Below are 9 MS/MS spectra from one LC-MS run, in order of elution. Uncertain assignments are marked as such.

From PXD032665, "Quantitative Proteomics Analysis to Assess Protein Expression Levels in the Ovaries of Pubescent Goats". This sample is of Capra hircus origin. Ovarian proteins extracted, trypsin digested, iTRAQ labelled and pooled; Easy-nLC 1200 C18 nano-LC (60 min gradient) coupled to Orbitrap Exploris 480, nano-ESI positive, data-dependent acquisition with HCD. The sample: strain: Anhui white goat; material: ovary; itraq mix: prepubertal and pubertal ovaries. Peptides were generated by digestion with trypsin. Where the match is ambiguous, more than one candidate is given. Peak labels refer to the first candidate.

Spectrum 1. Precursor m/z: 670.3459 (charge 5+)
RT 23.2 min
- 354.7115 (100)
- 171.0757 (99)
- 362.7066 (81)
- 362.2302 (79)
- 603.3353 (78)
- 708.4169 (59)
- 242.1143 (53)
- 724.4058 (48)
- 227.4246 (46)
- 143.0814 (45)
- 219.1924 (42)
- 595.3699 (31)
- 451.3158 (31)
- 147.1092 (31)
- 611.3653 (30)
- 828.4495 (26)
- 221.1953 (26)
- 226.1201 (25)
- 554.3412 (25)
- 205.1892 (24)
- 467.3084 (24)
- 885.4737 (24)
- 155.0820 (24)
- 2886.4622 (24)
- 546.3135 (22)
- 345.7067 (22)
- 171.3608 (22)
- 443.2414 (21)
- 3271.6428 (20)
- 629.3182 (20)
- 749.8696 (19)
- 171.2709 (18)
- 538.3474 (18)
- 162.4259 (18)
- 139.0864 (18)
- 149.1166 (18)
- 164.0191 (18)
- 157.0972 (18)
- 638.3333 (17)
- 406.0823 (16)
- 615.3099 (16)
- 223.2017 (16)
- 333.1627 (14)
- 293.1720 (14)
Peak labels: y1 +K(+304.21) (451.3158), y2 +S (538.3474), y3 +G (595.3699), y4 +P(+15.99) (708.4169), y4++ (354.7115), b1 +(+304.21)-G (362.2302), b3 +PS (546.3135), b4 +G (603.3353), b6 +PQ (828.4495), b7 +G (885.4737), y4-H2O++ (345.7067), internal PSG (242.1143)
Best hit: (+304.21)-GPSGPQGPSGP(+15.99)P(+15.99)GP(+15.99)K(+304.21)GNSGEP(+15.99)GAP(+15.99)GSK(+304.21)
Probability correct: 0.10
Competing matches: (+304.21)-GPSGPQGP(+15.99)SGP(+15.99)P(+15.99)GPK(+304.21)GNSGEP(+15.99)GAP(+15.99)GSK(+304.21) - 0.10; (+304.21)-GPSGPQGP(+15.99)SGPP(+15.99)GP(+15.99)K(+304.21)GNSGEP(+15.99)GAP(+15.99)GSK(+304.21) - 0.10
Measured neutral mass: 3346.693 Da

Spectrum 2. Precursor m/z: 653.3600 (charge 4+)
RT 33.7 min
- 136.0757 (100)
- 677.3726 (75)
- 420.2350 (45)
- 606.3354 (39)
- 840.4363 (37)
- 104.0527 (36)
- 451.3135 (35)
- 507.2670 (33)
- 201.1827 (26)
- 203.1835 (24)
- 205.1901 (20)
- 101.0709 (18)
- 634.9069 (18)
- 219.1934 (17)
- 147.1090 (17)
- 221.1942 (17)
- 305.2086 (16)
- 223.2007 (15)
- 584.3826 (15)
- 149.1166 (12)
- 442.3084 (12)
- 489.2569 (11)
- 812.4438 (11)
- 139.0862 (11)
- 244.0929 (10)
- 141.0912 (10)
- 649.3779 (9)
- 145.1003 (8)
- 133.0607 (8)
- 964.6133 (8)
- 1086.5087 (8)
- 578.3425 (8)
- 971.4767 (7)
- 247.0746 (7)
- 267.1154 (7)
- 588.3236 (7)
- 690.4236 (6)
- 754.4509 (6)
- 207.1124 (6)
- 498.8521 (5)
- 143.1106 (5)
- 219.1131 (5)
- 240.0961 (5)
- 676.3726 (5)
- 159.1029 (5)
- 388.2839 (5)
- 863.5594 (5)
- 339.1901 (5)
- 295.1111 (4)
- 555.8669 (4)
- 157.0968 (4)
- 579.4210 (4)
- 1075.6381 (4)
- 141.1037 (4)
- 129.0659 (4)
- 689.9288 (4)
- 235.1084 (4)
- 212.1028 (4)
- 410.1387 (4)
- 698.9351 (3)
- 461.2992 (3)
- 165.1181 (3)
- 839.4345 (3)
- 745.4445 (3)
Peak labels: y1 +K(+304.21) (451.3135), y2++ +K(+304.21) (442.3084), y3++ +L (498.8521), y4++ +N (555.8669), y5++ +G (584.3826), y6++ +T (634.9069), y7++ +Q (698.9351), b1 +(+304.21)-N(+0.98) (420.2350), b2 +S (507.2670), b3 +V (606.3354), b4 +A (677.3726), b5 +Y (840.4363), b6 +M (971.4767), b7 +D (1086.5087), y7-H2O++ (689.9288), y7-NH3++ (690.4236), y8-NH3++ (754.4509), b2-H2O (489.2569), b3-H2O (588.3236), a3 (578.3425), a4 (649.3779), a5 (812.4438), internal DQ (244.0929), internal MD (247.0746), internal YM-CO (267.1154), internal YM (295.1111), imm Q (101.0709), imm M (104.0527), imm Y (136.0757), cleaved tag (305.2086)
Best hit: (+304.21)-N(+0.98)SVAYMDQQTGNLK(+304.21)K(+304.21)
Probability correct: 0.99
Error: -5.4 ppm | Matched intensity: 68% | Bond coverage: 14 of 14 | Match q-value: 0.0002 | Measured neutral mass: 2609.411 Da

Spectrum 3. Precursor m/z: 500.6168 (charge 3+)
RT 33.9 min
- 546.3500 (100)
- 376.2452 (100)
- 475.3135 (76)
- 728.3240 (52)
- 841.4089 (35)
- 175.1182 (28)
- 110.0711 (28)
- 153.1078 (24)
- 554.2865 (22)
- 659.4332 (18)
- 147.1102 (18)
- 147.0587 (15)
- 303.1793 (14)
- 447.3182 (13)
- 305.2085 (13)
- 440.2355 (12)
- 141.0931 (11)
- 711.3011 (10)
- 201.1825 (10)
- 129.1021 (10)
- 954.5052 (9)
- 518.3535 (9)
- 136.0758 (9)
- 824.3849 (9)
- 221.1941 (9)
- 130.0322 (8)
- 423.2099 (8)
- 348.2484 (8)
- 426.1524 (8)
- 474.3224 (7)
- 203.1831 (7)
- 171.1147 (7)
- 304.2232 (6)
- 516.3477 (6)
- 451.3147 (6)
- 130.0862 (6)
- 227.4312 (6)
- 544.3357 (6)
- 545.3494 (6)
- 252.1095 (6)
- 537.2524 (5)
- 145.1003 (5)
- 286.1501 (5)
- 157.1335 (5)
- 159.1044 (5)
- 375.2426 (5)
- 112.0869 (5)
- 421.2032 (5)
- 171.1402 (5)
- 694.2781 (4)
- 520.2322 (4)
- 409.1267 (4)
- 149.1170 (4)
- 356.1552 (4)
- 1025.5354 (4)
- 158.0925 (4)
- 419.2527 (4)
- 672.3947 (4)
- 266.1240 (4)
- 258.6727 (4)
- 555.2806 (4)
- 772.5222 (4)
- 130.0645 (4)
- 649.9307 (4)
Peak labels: y1 +R (175.1182), y2 +Q (303.1793), y3 +H (440.2355), y4 +N (554.2865), y5 +C(+71.04) (728.3240), y6 +L (841.4089), y6++ (421.2032), y7 +I (954.5052), y8 +A (1025.5354), b1 +(+304.21)-A (376.2452), b2 +V (475.3135), b3 +A (546.3500), b4 +I (659.4332), b5 +L (772.5222), y1-NH3 (158.0925), y2-NH3 (286.1501), y3-NH3 (423.2099), y4-NH3 (537.2524), y5-NH3 (711.3011), y5-NH3++ (356.1552), y6-NH3 (824.3849), a1 (348.2484), a2 (447.3182), a3 (518.3535), internal NH (252.1095), internal HQ (266.1240), internal C(+71.04)NH (426.1524), imm H (110.0711), imm R-NH3 (112.0869)
Best hit: (+304.21)-AVAILC(+71.04)NHQR
Probability correct: 0.75
Measured neutral mass: 1498.829 Da

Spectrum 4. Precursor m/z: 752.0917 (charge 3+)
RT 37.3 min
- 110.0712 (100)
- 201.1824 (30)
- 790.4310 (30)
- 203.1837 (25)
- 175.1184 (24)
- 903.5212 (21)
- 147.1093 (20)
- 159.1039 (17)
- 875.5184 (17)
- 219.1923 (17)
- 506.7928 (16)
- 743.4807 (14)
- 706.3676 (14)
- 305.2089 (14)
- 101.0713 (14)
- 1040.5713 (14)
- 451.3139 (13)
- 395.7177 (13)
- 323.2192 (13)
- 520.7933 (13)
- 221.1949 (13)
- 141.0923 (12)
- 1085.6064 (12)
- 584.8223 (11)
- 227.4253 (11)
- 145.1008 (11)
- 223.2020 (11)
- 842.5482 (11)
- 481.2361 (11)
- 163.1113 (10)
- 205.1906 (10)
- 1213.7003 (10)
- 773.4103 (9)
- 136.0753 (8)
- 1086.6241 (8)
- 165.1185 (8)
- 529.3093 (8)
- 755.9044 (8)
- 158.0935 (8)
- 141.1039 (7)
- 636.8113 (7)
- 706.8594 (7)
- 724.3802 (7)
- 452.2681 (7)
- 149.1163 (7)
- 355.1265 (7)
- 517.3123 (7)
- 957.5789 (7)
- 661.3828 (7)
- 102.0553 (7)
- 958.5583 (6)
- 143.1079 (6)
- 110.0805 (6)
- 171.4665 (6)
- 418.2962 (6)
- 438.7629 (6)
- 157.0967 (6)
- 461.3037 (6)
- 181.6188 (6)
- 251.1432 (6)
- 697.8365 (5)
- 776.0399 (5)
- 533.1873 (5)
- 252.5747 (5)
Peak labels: y1 +R (175.1184), y4 +TQL (517.3123), y6 +LL (743.4807), y7 +V (842.5482), y8 +D (957.5789), y10 +QQ (1213.7003), b3 +(+304.21)-RAE (661.3828), b4 +E (790.4310), b4++ (395.7177), b5 +L (903.5212), b5++ (452.2681), b6 +H (1040.5713), b6++ (520.7933), b7++ +Q (584.8223), b9++ +QD (706.3676), b10++ +V (755.9044), y1-NH3 (158.0935), b4-NH3 (773.4103), imm Q (101.0713), imm E (102.0553), imm H (110.0712)
Best hit: (+304.21)-RAEELHQQDVLLTQLR as its M+1 isotope
Probability correct: 0.99
Matched intensity: 44% | Bond coverage: 10 of 15 | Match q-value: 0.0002 | Measured neutral mass: 2253.253 Da (M+1 peak)

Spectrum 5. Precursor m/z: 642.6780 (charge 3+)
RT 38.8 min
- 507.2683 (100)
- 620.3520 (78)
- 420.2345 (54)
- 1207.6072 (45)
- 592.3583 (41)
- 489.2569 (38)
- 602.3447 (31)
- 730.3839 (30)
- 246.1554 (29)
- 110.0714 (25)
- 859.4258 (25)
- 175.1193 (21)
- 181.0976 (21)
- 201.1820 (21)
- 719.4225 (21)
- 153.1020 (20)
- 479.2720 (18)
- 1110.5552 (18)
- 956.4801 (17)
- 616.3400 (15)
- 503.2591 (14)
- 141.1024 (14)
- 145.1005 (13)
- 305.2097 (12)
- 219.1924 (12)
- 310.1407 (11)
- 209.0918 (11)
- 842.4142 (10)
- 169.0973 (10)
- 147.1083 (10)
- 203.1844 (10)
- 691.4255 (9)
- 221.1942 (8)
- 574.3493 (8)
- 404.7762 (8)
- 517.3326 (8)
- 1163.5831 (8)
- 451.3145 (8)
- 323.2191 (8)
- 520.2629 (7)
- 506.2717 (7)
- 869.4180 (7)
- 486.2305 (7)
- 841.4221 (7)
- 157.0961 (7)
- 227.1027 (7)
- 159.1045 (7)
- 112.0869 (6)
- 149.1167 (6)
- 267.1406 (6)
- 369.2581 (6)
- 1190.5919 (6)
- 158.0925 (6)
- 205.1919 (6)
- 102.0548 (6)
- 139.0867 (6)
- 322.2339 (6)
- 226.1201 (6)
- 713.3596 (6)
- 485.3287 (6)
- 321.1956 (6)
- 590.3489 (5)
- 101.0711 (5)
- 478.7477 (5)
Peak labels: y1 +R (175.1193), y2 +A (246.1554), y4 +QE (503.2591), y5 +I (616.3400), y6 +N (730.3839), y7 +E (859.4258), y8 +P (956.4801), y8++ (478.7477), y9++ +T(-18.01) (520.2629), y10 +A (1110.5552), y11 +P (1207.6072), b1 +(+304.21)-D (420.2345), b2 +S (507.2683), b3 +L (620.3520), b4 +V (719.4225), y1-NH3 (158.0925), y4-NH3 (486.2305), y6-NH3 (713.3596), y7-H2O (841.4221), y11-NH3 (1190.5919), b2-H2O (489.2569), b3-H2O (602.3447), a2 (479.2720), a3 (592.3583), a4 (691.4255), internal PA-CO (141.1024), internal T(-18.01)P-CO (153.1020), internal PA (169.0973), internal T(-18.01)P (181.0976), internal PE-H2O (209.0918), internal PE (227.1027), internal T(-18.01)PE (310.1407), imm Q (101.0711), imm E (102.0548), imm R-NH3 (112.0869)
Best hit: (+304.21)-DSLVPAT(-18.01)PENIQEAR
Probability correct: 0.90
Error: -2.0 ppm | Matched intensity: 75% | Bond coverage: 13 of 14 | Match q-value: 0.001 | Measured neutral mass: 1925.012 Da

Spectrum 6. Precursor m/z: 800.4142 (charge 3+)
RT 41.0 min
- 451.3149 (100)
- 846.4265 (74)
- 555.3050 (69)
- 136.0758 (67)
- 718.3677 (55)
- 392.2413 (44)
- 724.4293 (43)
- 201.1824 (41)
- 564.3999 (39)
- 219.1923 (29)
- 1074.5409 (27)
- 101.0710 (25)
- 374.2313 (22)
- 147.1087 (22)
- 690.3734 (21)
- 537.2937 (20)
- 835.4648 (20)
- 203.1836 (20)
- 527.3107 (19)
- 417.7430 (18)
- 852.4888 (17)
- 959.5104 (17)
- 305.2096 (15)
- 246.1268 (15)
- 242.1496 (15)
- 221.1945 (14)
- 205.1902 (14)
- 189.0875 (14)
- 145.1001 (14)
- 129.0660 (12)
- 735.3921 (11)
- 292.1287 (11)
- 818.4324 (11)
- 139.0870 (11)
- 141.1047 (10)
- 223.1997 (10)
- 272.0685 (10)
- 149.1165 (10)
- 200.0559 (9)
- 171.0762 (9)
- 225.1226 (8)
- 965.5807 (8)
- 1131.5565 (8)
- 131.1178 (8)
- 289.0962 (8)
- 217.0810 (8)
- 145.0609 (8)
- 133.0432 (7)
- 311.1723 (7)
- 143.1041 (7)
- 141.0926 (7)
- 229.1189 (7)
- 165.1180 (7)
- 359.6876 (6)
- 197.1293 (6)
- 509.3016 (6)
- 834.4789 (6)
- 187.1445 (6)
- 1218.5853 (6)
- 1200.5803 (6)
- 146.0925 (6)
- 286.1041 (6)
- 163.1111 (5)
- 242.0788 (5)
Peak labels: y1 +K(+304.21) (451.3149), y2 +I (564.3999), y3 +C(+57.02) (724.4293), y4 +Q (852.4888), b1 +(+304.21)-S (392.2413), b2 +Y (555.3050), b3 +Y (718.3677), b4 +Q (846.4265), b5 +L (959.5104), b6 +D (1074.5409), b7 +G (1131.5565), b8 +S (1218.5853), y4-H2O (834.4789), y4-NH3 (835.4648), b2-H2O (537.2937), b8-H2O (1200.5803), a2 (527.3107), a3 (690.3734), a4 (818.4324), internal GS (145.0609), internal N(+0.98)T-CO (189.0875), internal N(+0.98)T (217.0810), internal LD (229.1189), internal QL (242.1496), internal QC(+57.02) (289.0962), internal YQ (292.1287), imm Q (101.0710), imm C(cam) (133.0432), imm Y (136.0758), cleaved tag (305.2096)
Best hit: (+304.21)-SYYQLDGSN(+0.98)TIQC(+57.02)IK(+304.21)
Probability correct: 0.80
Competing matches: (+304.21)-SYYQLDGSNTIQC(+57.02)IK(+304.21) as its M+1 isotope - 0.15
Measured neutral mass: 2398.221 Da

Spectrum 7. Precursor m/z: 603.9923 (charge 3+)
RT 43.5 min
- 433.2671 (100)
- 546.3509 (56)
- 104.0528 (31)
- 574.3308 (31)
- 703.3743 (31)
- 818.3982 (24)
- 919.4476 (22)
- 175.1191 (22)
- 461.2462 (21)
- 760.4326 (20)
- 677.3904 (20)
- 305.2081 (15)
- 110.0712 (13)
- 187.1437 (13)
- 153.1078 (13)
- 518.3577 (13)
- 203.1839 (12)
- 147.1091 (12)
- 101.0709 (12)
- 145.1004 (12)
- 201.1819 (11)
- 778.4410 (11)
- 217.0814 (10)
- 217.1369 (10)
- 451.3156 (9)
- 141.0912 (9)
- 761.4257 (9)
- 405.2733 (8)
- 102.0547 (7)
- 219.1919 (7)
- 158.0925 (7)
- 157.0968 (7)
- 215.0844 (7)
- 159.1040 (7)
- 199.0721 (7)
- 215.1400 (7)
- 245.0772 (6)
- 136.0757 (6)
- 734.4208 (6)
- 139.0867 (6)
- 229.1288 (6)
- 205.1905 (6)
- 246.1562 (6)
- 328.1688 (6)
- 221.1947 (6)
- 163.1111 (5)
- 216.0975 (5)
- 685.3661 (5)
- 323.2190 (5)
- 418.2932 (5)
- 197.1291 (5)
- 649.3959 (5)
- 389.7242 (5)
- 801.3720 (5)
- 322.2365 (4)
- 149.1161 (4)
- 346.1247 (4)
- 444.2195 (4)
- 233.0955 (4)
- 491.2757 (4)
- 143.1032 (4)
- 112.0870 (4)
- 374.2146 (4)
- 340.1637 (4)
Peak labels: y1 +R (175.1191), y2 +A (246.1562), y3 +Q (374.2146), y4 +S (461.2462), y5 +L (574.3308), y6 +E (703.3743), y7 +N(+0.98) (818.3982), y8 +T (919.4476), b1 +(+304.21)-Q (433.2671), b2 +L (546.3509), b3 +M (677.3904), b4 +T (778.4410), y1-NH3 (158.0925), y2-NH3 (229.1288), y4-NH3 (444.2195), y6-H2O (685.3661), y7-NH3 (801.3720), b4-H2O (760.4326), b4-NH3 (761.4257), a1 (405.2733), a2 (518.3577), a3 (649.3959), internal TL-CO (187.1437), internal TL-H2O (197.1291), internal TN(+0.98)-H2O (199.0721), internal MT-H2O (215.0844), internal TL (215.1400), internal SQ (216.0975), internal TN(+0.98) (217.0814), internal MT (233.0955), internal N(+0.98)E (245.0772), internal TN(+0.98)E (346.1247), imm Q (101.0709), imm E (102.0547), imm M (104.0528), imm R-NH3 (112.0870)
Best hit: (+304.21)-QLMTLTN(+0.98)ELSQAR
Probability correct: 0.99
Error: -3.2 ppm | Matched intensity: 72% | Bond coverage: 12 of 12 | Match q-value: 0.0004 | Measured neutral mass: 1808.955 Da

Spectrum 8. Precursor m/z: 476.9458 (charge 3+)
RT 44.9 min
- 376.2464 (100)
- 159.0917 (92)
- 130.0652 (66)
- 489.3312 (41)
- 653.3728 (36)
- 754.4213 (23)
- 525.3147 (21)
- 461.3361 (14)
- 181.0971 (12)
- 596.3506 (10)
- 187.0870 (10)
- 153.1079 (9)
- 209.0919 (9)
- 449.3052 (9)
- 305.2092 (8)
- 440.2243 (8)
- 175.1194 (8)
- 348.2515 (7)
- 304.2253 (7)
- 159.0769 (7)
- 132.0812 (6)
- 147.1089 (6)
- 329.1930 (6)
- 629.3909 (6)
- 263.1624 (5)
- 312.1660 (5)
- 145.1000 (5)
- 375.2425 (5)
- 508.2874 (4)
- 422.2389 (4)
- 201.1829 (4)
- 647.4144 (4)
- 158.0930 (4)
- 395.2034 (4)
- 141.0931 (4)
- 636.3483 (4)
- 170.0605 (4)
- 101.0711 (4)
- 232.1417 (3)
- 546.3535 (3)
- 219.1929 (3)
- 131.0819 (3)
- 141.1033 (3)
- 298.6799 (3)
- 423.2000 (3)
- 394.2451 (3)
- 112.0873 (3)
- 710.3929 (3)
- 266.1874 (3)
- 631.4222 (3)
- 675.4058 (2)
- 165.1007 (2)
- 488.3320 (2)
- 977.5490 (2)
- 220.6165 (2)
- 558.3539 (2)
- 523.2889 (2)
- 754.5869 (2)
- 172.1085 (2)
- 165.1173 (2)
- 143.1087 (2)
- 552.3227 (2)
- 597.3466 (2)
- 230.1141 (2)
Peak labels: y1 +R (175.1194), y2 +G (232.1417), y3 +P (329.1930), y3++ (165.1007), y5 +LT(-18.01) (525.3147), y5++ (263.1624), y6 +A (596.3506), y6++ (298.6799), y7 +G (653.3728), y8 +T (754.4213), b1 +(+304.21)-A (376.2464), b2 +L (489.3312), b3 +W (675.4058), y1-NH3 (158.0930), y3-NH3 (312.1660), y4-NH3 (395.2034), y5-NH3 (508.2874), y7-NH3 (636.3483), a1 (348.2515), a2 (461.3361), a3 (647.4144), internal TG-CO (131.0819), internal TG (159.0769), internal T(-18.01)P (181.0971), internal TGA (230.1141), imm R-NH3 (112.0873), imm W (159.0917)
Best hit: (+304.21)-ALWTGALT(-18.01)PGR
Probability correct: 0.90
Error: -2.5 ppm | Matched intensity: 66% | Bond coverage: 9 of 10 | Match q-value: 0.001 | Measured neutral mass: 1427.816 Da

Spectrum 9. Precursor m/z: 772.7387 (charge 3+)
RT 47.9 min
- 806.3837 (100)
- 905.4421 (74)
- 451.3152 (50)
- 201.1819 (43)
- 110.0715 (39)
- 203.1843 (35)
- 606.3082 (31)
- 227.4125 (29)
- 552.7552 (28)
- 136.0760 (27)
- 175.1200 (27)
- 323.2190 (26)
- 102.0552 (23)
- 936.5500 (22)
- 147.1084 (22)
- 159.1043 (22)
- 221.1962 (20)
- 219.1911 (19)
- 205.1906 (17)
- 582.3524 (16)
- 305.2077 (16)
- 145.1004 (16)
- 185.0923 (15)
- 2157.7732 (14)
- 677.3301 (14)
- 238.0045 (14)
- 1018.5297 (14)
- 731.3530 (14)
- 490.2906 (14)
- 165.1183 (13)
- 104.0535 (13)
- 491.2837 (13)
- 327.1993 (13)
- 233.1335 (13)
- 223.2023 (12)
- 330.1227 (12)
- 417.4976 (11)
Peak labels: y1 +K(+304.21) (451.3152), y2 +M (582.3524), y6 (936.5500), b2 +(+304.21)-GE (491.2837), b3 +D (606.3082), b4 +A (677.3301), b5 +E (806.3837), b6 +V (905.4421), b7 +L (1018.5297), imm E (102.0552), imm M (104.0535)
Best hit: (+304.21)-GEDAEVLETMPSGIMK(+304.21) as its M+1 isotope
Probability correct: 0.99
Matched intensity: 41% | Bond coverage: 9 of 15 | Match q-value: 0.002 | Measured neutral mass: 2315.194 Da (M+1 peak)